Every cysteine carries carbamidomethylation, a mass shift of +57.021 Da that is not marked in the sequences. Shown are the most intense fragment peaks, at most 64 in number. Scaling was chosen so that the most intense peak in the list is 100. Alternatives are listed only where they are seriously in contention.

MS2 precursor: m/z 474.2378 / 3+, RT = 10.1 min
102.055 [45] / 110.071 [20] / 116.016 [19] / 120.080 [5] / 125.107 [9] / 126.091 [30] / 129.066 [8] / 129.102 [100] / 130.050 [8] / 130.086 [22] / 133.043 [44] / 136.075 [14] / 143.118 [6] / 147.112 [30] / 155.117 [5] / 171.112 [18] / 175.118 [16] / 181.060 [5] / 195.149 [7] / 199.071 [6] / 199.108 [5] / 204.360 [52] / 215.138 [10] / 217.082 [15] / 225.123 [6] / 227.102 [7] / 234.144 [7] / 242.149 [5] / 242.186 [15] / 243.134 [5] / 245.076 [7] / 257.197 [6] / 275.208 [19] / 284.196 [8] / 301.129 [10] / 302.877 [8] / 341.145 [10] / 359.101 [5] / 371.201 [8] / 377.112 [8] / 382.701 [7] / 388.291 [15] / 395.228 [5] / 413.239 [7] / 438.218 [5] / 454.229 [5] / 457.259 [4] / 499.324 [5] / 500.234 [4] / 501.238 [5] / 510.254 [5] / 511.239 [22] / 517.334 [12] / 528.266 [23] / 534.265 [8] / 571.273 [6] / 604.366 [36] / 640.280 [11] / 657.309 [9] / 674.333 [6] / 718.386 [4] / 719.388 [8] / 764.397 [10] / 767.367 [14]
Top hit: [+42.0106]-KLEDECSELKK (prob. 0.90)
PTMs: acetylation on the N-terminus
Theoretical neutral mass: 1419.6915 Da
Precursor error: +0.0 ppm
Order taken from the database: none
Annotation:
102.055 [45] <Imm-E> / 110.071 [20] <n/a> / 116.016 [19] <n/a> / 120.080 [5] <n/a> / 125.107 [9] <n/a> / 126.091 [30] <n/a> / 129.066 [8] <n/a> / 129.102 [100] <y1-H2O> / 130.050 [8] <n/a> / 130.086 [22] <y1-NH3> / 133.043 [44] <Imm-C(cam)> / 136.075 [14] <n/a> / 143.118 [6] <a1> / 147.112 [30] <y1> / 155.117 [5] <n/a> / 171.112 [18] <b1> / 175.118 [16] <n/a> / 181.060 [5] <n/a> / 195.149 [7] <n/a> / 199.071 [6] <n/a> / 199.108 [5] <n/a> / 204.360 [52] <n/a> / 215.138 [10] <n/a> / 217.082 [15] <n/a> / 225.123 [6] <n/a> / 227.102 [7] <n/a> / 234.144 [7] <n/a> / 242.149 [5] <n/a> / 242.186 [15] <n/a> / 243.134 [5] <n/a> / 245.076 [7] <n/a> / 257.197 [6] <y2-H2O> / 275.208 [19] <y2> / 284.196 [8] <b2> / 301.129 [10] <n/a> / 302.877 [8] <n/a> / 341.145 [10] <n/a> / 359.101 [5] <int ECS-H2O> / 371.201 [8] <n/a> / 377.112 [8] <int ECS> / 382.701 [7] <y6^2+> / 388.291 [15] <y3> / 395.228 [5] <b3-H2O> / 413.239 [7] <b3> / 438.218 [5] <y7-H2O^2+> / 454.229 [5] <n/a> / 457.259 [4] <n/a> / 499.324 [5] <y4-H2O> / 500.234 [4] <n/a> / 501.238 [5] <n/a> / 510.254 [5] <b4-H2O> / 511.239 [22] <b4-NH3> / 517.334 [12] <y4> / 528.266 [23] <b4> / 534.265 [8] <n/a> / 571.273 [6] <n/a> / 604.366 [36] <y5> / 640.280 [11] <b5-NH3> / 657.309 [9] <b5> / 674.333 [6] <n/a> / 718.386 [4] <n/a> / 719.388 [8] <n/a> / 764.397 [10] <y6> / 767.367 [14] <n/a>

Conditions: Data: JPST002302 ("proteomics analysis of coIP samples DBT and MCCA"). Organism of origin: Mus musculus. Recorded for this sample: genotype: wild type; treatment: IgG control pull-down. Proteolysis: trypsin. These are HCD spectra acquired on Q Exactive.